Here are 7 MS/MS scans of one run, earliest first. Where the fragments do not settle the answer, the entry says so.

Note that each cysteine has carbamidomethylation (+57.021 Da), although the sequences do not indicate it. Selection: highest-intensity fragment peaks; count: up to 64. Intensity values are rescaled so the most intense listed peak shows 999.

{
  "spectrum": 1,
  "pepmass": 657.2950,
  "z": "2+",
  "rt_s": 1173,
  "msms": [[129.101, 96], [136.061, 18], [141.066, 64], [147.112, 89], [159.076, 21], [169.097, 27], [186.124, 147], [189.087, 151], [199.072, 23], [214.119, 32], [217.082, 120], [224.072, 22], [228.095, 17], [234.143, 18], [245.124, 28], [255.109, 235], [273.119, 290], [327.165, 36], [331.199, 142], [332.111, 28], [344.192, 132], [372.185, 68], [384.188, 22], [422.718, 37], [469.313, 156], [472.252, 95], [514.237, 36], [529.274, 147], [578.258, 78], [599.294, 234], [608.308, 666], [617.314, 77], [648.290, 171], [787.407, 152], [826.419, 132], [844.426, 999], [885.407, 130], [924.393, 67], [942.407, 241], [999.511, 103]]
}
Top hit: GTNVGSSGRS(ph)PSK (prob. 0.75); alternatively GTNVGSS(ph)GRSPSK (prob. 0.15); alternatively GTNVGS(ph)SGRSPSK (prob. 0.05)
Same sequence; the site is what is uncertain.
Fragment ions (first sequence): y1-H2O = 129.10, b2-H2O = 141.07, y1 = 147.11, b2 = 159.08, NV-CO internal = 186.12, NV internal = 214.12, y2 = 234.14, a3 = 245.12, b3-H2O = 255.11, b3 = 273.12, y3 = 331.20, a4 = 344.19, b4 = 372.19, y9-H3PO4++ = 422.72, y10-H3PO4++ = 472.25, y11-H3PO4++ = 529.27, y11++ = 578.26, precursor-H3PO4++ = 608.31, precursor-H2O++ = 648.29, y8-H3PO4 = 787.41, y9-H3PO4 = 844.43, b10-H3PO4 = 885.41, y9-H2O = 924.39, y9 = 942.41

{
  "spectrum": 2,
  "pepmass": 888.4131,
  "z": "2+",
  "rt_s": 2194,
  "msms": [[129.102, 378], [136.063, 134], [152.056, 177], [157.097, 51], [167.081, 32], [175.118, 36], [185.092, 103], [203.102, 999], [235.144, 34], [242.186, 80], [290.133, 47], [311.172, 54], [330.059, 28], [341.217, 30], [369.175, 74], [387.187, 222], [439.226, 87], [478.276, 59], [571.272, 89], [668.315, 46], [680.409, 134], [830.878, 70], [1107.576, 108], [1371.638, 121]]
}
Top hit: LKPGGVGAPSSSS(ph)PSPSPS (prob. 0.40); alternatively LKPGGVGAPSSS(ph)SPSPSPS (prob. 0.15); alternatively LKPGGVGAPSS(ph)SSPSPSPS (prob. 0.15); alternatively LKPGGVGAPS(ph)SSSPSPSPS (prob. 0.15)
Same sequence; the site is what is uncertain.
Fragment ions (first sequence): GV-CO internal = 129.10, GV internal = 157.10, y2-H2O = 185.09, y2 = 203.10, b2 = 242.19, y3 = 290.13, PGGV internal = 311.17, y4-H2O = 369.18, y4 = 387.19, PGGVGA internal = 439.23, y6 = 571.27, b8 = 680.41, b13-H3PO4 = 1107.58, b15-H2O = 1371.64

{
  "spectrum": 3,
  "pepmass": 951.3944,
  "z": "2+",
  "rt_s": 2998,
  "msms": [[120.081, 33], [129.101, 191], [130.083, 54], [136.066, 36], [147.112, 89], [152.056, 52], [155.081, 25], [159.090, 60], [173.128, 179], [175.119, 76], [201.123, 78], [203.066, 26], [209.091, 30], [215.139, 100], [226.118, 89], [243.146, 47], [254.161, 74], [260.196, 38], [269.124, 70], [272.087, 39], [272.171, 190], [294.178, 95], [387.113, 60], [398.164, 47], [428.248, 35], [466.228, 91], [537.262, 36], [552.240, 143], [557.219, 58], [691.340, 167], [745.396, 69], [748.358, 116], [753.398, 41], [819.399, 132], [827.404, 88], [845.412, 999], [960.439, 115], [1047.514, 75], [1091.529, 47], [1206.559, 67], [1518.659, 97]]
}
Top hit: SISDSDS(ph)GLDPGPGAGDFK (prob. 0.60); alternatively SISDS(ph)DSGLDPGPGAGDFK (prob. 0.30); alternatively SIS(ph)DSDSGLDPGPGAGDFK (prob. 0.10)
Same sequence; the site is what is uncertain.
Fragment ions (first sequence): F immonium = 120.08, y1-H2O = 129.10, y1 = 147.11, PG internal = 155.08, a2 = 173.13, b2 = 201.12, SD internal = 203.07, PGA internal = 226.12, y2 = 294.18, PGAGD internal = 398.16, y4 = 466.23, y5 = 537.26, y7 = 691.34, y8 = 748.36, y9-H2O = 827.40, y9 = 845.41, y10 = 960.44

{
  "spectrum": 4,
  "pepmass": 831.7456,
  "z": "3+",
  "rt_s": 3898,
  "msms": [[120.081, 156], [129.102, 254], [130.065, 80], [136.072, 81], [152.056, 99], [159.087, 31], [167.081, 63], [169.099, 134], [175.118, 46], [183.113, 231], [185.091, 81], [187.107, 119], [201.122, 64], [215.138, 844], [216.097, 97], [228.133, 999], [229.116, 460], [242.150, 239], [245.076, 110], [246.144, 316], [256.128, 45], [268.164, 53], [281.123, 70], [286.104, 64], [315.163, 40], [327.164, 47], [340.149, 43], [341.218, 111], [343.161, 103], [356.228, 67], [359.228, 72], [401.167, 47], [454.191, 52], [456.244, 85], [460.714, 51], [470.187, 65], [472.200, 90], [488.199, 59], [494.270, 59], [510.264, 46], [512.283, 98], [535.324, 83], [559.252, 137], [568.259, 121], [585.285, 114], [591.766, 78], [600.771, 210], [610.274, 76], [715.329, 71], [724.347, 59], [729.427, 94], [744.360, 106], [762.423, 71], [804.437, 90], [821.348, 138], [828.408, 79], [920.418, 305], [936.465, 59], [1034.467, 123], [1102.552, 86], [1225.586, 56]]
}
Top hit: KINSS(ph)PNVNTTASGVEDLNIIQV (prob. 0.70); alternatively KINS(ph)SPNVNTTASGVEDLNIIQV (prob. 0.20)
Same sequence; the site is what is uncertain.
Fragment ions (first sequence): ASG internal = 216.10, y2-H2O = 228.13, y2-NH3 = 229.12, y2 = 246.14, INS internal = 315.16, y3-H2O = 341.22, DLN internal = 343.16, b3 = 356.23, y3 = 359.23, GVED internal = 401.17, DLNI internal = 456.24, b8++ = 460.71, EDLN internal = 472.20, b5-H3PO4 = 512.28, b10-H2O++ = 559.25, b10++ = 568.26, b11-NH3++ = 610.27, b7 = 821.35, b8 = 920.42, b9 = 1034.47

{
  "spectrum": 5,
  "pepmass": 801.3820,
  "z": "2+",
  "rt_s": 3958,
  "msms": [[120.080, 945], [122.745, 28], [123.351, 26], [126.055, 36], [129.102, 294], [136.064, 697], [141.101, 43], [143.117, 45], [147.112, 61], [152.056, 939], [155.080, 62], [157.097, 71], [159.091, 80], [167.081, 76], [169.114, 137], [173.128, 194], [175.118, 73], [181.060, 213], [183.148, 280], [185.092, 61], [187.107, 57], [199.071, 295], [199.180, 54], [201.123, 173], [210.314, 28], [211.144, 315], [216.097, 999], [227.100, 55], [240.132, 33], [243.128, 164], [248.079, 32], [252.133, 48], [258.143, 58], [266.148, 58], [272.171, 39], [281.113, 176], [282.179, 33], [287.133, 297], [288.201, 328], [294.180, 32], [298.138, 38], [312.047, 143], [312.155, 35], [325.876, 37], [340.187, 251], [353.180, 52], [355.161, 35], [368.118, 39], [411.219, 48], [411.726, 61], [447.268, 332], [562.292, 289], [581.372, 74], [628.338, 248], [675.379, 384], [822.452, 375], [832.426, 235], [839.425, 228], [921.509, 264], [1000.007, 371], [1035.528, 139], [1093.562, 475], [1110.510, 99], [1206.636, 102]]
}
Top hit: LDS(ph)LGDVFLDSGRK (prob. 0.99)
Modifications: phosphorylation on S3
Precursor error: -0.2 ppm
Fragment ions: F immonium = 120.08, y1-H2O = 129.10, y1 = 147.11, a2 = 201.12, b3-H3PO4 = 298.14, a3 = 368.12, b4-H3PO4 = 411.22, y7++ = 411.73, y4 = 447.27, y5 = 562.29, y6 = 675.38, y7 = 822.45, y8 = 921.51, y10 = 1093.56, y11 = 1206.64

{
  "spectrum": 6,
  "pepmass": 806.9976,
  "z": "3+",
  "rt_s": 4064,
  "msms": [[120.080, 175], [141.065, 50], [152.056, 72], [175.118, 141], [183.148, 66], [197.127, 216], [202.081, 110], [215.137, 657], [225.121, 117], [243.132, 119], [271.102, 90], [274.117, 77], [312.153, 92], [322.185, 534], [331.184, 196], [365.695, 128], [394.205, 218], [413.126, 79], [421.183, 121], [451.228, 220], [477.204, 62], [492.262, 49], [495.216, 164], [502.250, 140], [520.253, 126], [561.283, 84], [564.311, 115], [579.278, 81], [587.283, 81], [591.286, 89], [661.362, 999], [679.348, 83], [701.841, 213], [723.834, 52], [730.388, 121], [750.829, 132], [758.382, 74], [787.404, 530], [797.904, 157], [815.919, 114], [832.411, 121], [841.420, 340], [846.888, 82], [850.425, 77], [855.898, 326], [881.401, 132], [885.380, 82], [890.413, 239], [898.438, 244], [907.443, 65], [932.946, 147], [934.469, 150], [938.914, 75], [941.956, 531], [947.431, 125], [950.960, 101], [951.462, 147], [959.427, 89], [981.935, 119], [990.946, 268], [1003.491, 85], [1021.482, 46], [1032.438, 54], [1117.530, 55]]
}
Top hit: ELSNS(ph)PLRENS(ph)FGS(ph)PLEFR (prob. 0.70); alternatively ELS(ph)NSPLRENS(ph)FGS(ph)PLEFR (prob. 0.20)
Same sequence; the site is what is uncertain.
Fragment ions (first sequence): F immonium = 120.08, y1 = 175.12, SN internal = 202.08, a2 = 215.14, b2-H2O = 225.12, b2 = 243.13, b3-H2O = 312.15, y2 = 322.19, y5++ = 331.18, y6-H3PO4++ = 365.70, y7-H3PO4++ = 394.21, y3 = 451.23, y4 = 564.31, y5 = 661.36, y6-H3PO4 = 730.39, y12-H3PO4++ = 750.83, y7-H3PO4 = 787.40, y14-H3PO4++ = 855.90, y7 = 885.38, y8-H3PO4 = 934.47, b8-H2O = 959.43

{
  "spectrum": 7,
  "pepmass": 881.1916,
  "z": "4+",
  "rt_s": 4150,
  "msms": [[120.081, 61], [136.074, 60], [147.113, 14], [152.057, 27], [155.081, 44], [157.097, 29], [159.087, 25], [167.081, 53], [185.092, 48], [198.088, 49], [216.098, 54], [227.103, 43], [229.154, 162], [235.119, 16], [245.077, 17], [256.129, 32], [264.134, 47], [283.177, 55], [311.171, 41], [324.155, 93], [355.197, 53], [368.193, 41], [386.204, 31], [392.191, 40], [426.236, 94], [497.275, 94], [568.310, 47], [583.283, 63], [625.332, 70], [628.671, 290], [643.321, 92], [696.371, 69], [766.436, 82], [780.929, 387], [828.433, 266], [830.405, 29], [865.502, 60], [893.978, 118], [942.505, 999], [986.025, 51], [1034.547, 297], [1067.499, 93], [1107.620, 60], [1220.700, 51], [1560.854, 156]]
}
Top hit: GGTLGGGTLGPPS(ph)PPGAPSPPEPGGEIELVFRPHPL (prob. 0.80); alternatively GGTLGGGT(ph)LGPPSPPGAPSPPEPGGEIELVFRPHPL (prob. 0.10)
Same sequence; the site is what is uncertain.
Fragment ions (first sequence): F immonium = 120.08, GP internal = 155.08, PS-CO internal = 157.10, PS-H2O internal = 167.08, PS internal = 185.09, b3-H2O = 198.09, b3 = 216.10, PE internal = 227.10, y2 = 229.15, PH internal = 235.12, APS internal = 256.13, b4-H2O = 311.17, PPE internal = 324.16, b5-H2O = 368.19, b5 = 386.20, b8-H2O = 583.28, y17+++ = 628.67, b9-H2O = 696.37, y6 = 766.44, y14++ = 780.93, y7 = 865.50, y16++ = 893.98, y17++ = 942.51, y18++ = 986.03, y19++ = 1034.55, y9 = 1107.62, y14 = 1560.85

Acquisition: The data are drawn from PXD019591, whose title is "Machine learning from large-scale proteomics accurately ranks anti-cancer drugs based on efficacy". The sample under study is from Homo sapiens. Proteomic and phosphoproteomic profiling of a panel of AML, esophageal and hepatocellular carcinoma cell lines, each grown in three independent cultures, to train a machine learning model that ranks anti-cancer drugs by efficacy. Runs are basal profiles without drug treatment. Sample details: material: cancer cell line. Enzyme used for proteolysis: trypsin. Instrument for these spectra: Q Exactive Plus.